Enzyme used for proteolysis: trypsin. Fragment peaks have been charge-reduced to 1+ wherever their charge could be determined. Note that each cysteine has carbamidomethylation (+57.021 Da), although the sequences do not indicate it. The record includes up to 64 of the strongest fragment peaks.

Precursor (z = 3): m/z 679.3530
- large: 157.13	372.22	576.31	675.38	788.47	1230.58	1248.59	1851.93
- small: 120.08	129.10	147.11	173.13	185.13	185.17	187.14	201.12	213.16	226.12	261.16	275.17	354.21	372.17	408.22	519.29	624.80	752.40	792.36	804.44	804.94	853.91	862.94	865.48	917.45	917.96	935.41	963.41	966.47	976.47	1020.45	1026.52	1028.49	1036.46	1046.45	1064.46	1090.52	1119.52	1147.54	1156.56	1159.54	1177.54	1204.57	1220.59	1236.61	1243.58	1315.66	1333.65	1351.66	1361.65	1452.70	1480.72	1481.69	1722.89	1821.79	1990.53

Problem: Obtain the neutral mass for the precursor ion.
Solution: With 1.00728 as the proton mass, (m/z − 1.00728) × 3 = 2035.037 Da.

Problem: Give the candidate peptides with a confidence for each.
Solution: ALEDYRIDNGTIVGFPGAK (0.99)

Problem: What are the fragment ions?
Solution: 147.11 y1, 275.17 y3, 372.22 y4, 519.29 y5, 576.31 y6, 675.38 y7, 788.47 y8, 1722.89 y16, 1851.93 y17, 185.13 b2, 976.47 b8, 1090.52 b9, 1147.54 b10, 1248.59 b11, 624.80 b11^2, 129.10 y1-H2O, 201.12 y2-NH3, 354.21 y4-H2O, 1230.58 b11-H2O, 157.13 a2, 1220.59 a11, 185.17 internal-IV-CO, 213.16 internal-IV, 226.12 internal-PGA, 120.08 imm F

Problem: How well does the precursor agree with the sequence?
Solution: Calculated m/z 679.3531 implies an error of -0.1 ppm.

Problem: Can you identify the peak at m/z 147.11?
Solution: That's y1 at m/z 147.11, in other words the last residue (K), charge 1+.